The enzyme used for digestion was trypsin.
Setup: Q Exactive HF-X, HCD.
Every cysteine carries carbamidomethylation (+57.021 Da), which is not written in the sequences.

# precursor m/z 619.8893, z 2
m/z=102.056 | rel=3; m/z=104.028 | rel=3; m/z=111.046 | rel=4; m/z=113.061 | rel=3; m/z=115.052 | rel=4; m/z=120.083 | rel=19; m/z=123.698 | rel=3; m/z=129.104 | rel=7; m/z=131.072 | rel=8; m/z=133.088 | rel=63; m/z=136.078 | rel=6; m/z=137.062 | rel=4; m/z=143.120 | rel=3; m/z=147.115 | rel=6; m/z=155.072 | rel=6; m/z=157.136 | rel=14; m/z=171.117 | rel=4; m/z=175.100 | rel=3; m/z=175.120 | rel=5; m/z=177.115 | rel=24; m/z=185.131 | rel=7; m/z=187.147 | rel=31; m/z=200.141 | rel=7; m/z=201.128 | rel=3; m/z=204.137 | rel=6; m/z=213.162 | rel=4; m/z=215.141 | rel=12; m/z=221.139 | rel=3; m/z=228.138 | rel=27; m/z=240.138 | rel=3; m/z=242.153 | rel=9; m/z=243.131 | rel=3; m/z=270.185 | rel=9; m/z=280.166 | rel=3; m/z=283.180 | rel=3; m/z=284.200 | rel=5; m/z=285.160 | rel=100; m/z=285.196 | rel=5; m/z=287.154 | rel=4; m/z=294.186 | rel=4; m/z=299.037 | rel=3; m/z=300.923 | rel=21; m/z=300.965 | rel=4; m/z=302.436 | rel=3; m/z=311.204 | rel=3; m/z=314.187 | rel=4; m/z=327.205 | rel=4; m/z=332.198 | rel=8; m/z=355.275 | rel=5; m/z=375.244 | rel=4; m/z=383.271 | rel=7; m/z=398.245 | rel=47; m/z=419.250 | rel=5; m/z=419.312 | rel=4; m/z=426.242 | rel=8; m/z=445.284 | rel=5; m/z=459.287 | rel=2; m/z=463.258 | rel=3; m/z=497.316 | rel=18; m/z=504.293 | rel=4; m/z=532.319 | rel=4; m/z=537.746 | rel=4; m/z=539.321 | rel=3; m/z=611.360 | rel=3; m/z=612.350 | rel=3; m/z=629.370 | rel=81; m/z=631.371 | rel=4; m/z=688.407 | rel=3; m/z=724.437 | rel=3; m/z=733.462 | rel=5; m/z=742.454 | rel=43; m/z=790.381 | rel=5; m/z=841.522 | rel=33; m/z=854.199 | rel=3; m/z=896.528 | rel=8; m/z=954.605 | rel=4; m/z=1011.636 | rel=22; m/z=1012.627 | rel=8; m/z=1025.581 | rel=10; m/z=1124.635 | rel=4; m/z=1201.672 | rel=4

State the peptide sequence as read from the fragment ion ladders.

Precursor: m/z 619.8893; charge: 2+; neutral mass: 1237.764 Da.

From a start of water plus a proton (19.018), the y ions read from the C-terminal end:
y1 147.115: +128.097 = K
y2 204.137: +57.022 = G
y3 332.198: +128.061 = Q
y4 445.284: +113.086 = L/I
y5 532.319: +87.035 = S
y6 629.370: +97.051 = P
y7 742.454: +113.084 = L/I
y8 841.522: +99.068 = V
y9 954.605: +113.083 = L/I
y10 1011.636: +57.031 = G
From: last y ion; to: whole peptide (MH+); difference: 227.14 = a gap, perhaps A + R, or L/I + N, or Q + V

b-ion series, N-terminus onward, starting at 1.007 (a proton):
b ion 115.052: +114.045 = perhaps N, or G + G
b ion 228.138: +113.086 = L/I
b ion 285.160: +57.022 = G
b ion 398.245: +113.085 = L/I
b ion 497.316: +99.071 = V

Reading, N- to C-terminus: [114.045 Da]LGLVLPSLQGK (unresolved stretches are given as masses). L = Leu or Ile.

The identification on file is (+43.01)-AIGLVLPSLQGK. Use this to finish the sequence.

- (+43.01)-A: calculated 114.043, observed 114.045
Calculated mass 1237.739 Da; observed 1237.764 Da.

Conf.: highly likely, 90%
Explained peaks: 115.052 is b1 | 129.104 is y1-H2O | 143.120 is internal IG-CO | 147.115 is y1 | 171.117 is internal IG | 200.141 is a2 | 201.128 is internal SL | 204.137 is y2 | 213.162 is internal LV | 228.138 is b2 | 242.153 is internal LQ | 270.185 is internal GLV | 284.200 is internal IGL | 285.160 is b3 | 314.187 is y3-H2O | 332.198 is y3 | 383.271 is internal IGLV | 398.245 is b4 | 426.242 is internal PSLQ | 445.284 is y4 | 497.316 is b5 | 532.319 is y5 | 611.360 is y6-H2O | 612.350 is y6-NH3 | 629.370 is y6 | 742.454 is y7 | 841.522 is y8 | 954.605 is y9 | 1011.636 is y10